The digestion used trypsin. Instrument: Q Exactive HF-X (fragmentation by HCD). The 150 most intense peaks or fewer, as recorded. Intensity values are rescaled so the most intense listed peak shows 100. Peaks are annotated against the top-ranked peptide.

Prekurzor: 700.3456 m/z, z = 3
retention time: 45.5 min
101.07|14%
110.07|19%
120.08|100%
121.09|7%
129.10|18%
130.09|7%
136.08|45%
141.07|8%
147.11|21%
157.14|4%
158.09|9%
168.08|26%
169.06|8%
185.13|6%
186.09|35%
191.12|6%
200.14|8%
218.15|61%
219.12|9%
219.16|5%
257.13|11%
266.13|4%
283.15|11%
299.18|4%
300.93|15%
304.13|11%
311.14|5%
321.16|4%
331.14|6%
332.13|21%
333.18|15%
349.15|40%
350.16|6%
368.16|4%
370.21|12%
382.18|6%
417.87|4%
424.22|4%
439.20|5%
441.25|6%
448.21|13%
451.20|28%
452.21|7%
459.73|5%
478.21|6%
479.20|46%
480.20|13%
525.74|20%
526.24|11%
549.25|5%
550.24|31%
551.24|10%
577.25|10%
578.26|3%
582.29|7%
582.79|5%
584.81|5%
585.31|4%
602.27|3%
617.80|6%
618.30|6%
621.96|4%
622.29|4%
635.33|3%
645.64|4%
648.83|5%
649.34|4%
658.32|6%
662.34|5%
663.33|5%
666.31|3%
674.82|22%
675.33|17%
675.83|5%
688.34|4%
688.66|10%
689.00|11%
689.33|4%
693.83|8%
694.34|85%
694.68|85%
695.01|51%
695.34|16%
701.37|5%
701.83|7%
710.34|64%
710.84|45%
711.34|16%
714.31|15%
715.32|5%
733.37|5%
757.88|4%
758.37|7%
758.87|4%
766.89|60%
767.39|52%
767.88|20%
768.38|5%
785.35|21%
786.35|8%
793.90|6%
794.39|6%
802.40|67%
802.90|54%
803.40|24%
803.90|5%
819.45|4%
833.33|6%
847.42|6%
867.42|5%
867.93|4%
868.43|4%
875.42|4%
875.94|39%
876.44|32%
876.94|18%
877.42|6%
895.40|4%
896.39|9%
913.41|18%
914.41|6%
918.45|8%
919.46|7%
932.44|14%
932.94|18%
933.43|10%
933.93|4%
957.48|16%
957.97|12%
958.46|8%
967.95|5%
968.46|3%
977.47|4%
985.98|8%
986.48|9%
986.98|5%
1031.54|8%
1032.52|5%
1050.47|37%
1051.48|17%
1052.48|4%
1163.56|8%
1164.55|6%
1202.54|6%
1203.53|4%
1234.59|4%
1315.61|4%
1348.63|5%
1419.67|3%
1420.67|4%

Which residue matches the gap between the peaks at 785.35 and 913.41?
The gap amounts to 128.06; the matching residue is glutamine (Q) at residue mass 128.06.

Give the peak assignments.
147.11: y1+ +K, 218.15: y2+ +A, 333.18: y3+ +D, 448.21: y4+ +D, 577.25: y5+ +E, 714.31: y6+ +H, 785.35: y7+ +A, 913.41: y8+ +Q, 1050.47: y9+ +H, 525.74: y9++, 1163.56: y10+ +I, 582.29: y10++, 1234.59: y11+ +A, 617.80: y11++, 1348.63: y12+ +N, 674.82: y12++, 1419.67: y13+ +A, 710.34: y13++, 766.89: y14++ +L, 802.40: y15++ +A, 875.94: y16++ +F, 957.48: y17++ +Y, 985.98: y18++ +G, 186.09: b2+ +QG, 349.15: b3+ +Y, 129.10: y1-H2O+, 130.09: y1-NH3+, 200.14: y2-H2O+, 895.40: y8-H2O+, 896.39: y8-NH3+, 666.31: y12-NH3++, 757.88: y14-H2O++, 758.37: y14-NH3++, 793.90: y15-NH3++, 867.42: y16-NH3++, 977.47: y18-NH3++, 168.08: b2-H2O+, 169.06: b2-NH3+, 331.14: b3-H2O+, 332.13: b3-NH3+, 478.21: b4-H2O+, 479.20: b4-NH3+, 549.25: b5-H2O+, 550.24: b5-NH3+, 662.34: b6-H2O+, 663.33: b6-NH3+, 733.37: b7-H2O+, 847.42: b8-H2O+, 918.45: b9-H2O+, 1031.54: b10-H2O+, 584.81: b11-H2O++, 648.83: b12-H2O++, 875.42: b16-NH3++, 932.44: b17-H2O++, 932.94: b17-NH3++, 967.95: b18-H2O++, 101.07: a1+, 158.09: a2+, 321.16: a3+, 694.34: p-H2O+++, 157.14: int AL-CO, 185.13: int AL, 191.12: int FA-CO, 219.12: int FA, 257.13: int ANA, 266.13: int HQ, 283.15: int YF-CO, 299.18: int LAN, 311.14: int YF, 368.16: int GYF, 370.21: int ALAN, 382.18: int YFA, 439.20: int GYFA, 110.07: imm H, 120.08: imm F, 136.08: imm Y, 121.09: imm F iso1, 219.16: y2+ iso1, 350.16: b3+ iso1, 480.20: b4-NH3+ iso1, 526.24: y9++ iso1, 551.24: b5-NH3+ iso1, 578.26: y5+ iso1, 582.79: y10++ iso1, 585.31: b11-H2O++ iso1, 618.30: y11++ iso1, 649.34: b12-H2O++ iso1, 675.33: y12++ iso1, 675.83: y12++ iso2, 694.68: p-H2O+++ iso1, 695.01: p-H2O+++ iso2, 695.34: p-H2O+++ iso3, 710.84: y13++ iso1, 711.34: y13++ iso2, 715.32: y6+ iso1, 758.87: y14-NH3++ iso1, 767.39: y14++ iso1, 767.88: y14++ iso2, 768.38: y14++ iso3, 786.35: y7+ iso1, 794.39: y15-NH3++ iso1, 802.90: y15++ iso1, 803.40: y15++ iso2, 803.90: y15++ iso3, 867.93: y16-NH3++ iso1, 868.43: y16-NH3++ iso2, 876.44: y16++ iso1, 876.94: y16++ iso2, 914.41: y8+ iso1, 919.46: b9-H2O+ iso1, 933.43: b17-NH3++ iso1, 933.93: b17-NH3++ iso2, 957.97: y17++ iso1, 968.46: b18-H2O++ iso1, 986.48: y18++ iso1, 986.98: y18++ iso2, 1051.48: y9+ iso1, 1052.48: y9+ iso2, 1164.55: y10+ iso1, 1420.67: y13+ iso1

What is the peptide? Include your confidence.
  QGYFALANAIHQAHEDDAK: 99%

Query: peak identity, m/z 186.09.
m/z 186.09 is identified as b2+, representing the first 2 residues (QG), charge 1+.